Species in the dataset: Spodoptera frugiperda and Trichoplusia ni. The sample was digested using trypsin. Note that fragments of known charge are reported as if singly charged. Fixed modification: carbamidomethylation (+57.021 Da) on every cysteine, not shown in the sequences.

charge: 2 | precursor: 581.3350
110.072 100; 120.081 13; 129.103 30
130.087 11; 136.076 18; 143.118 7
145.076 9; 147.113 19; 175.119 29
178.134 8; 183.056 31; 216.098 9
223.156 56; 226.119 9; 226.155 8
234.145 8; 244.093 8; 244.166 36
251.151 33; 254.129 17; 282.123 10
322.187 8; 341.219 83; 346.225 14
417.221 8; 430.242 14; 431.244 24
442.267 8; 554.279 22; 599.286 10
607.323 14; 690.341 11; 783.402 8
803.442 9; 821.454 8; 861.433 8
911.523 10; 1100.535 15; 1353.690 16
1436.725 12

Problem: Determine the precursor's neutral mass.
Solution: Taking the proton mass 1.00728 off the m/z and then multiplying by 2 gives 1160.655 Da.

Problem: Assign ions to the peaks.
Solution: y1 +K at 147.113, y2 +P at 244.166, y3 +P at 341.219, y4 +T at 442.267, y8 at 911.523, b2 +HI at 251.151, b5 +IQD at 607.323, b7 +IT at 821.454, y1-H2O at 129.103, y1-NH3 at 130.087, y2-H2O at 226.155, b3-H2O at 346.225, b7-H2O at 803.442, a2 at 223.156, int QD-CO at 216.098, int QD at 244.093, imm H at 110.072

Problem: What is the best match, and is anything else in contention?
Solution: HIIQDITPPK (prob. 99%)

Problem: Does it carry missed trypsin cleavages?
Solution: No.